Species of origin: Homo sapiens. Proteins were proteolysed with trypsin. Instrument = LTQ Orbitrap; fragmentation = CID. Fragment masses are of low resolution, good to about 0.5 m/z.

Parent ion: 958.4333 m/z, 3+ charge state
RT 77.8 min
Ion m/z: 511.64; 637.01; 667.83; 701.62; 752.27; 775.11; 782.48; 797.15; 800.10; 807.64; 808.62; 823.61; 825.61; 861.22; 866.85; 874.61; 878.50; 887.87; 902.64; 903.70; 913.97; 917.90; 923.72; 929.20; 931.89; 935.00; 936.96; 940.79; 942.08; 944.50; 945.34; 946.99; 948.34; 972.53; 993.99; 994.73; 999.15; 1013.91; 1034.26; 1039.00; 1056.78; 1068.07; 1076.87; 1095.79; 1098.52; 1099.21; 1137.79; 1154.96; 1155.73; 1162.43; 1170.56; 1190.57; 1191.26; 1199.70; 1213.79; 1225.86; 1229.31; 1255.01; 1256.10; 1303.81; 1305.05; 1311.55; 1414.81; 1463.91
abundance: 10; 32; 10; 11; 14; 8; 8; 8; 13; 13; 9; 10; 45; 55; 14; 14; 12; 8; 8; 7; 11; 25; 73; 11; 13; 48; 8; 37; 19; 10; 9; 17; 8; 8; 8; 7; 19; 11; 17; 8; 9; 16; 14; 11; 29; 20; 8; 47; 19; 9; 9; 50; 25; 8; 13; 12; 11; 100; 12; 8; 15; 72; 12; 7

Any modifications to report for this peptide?
Yes, it carries oxidation on M24.

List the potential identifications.
PEEVHHGEEEVETFAFQAEIAQLM[+15.9949]S [very high, 99%]

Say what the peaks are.
878.50 is y8; 637.01 is b11++; 701.62 is b12++; 752.27 is b13++; 825.61 is b14++; 861.22 is b15++; 1034.26 is b18++; 1098.52 is b19++; 1154.96 is b20++; 1190.57 is b21++; 1255.01 is b22++; 1311.55 is b23++; 874.61 is b23+++; 923.72 is b24+++

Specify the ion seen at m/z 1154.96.
It is b20++ at m/z 1154.96: the first 20 residues (PEEVHHGEEEVETFAFQAEI), charge 2+.

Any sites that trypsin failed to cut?
None present.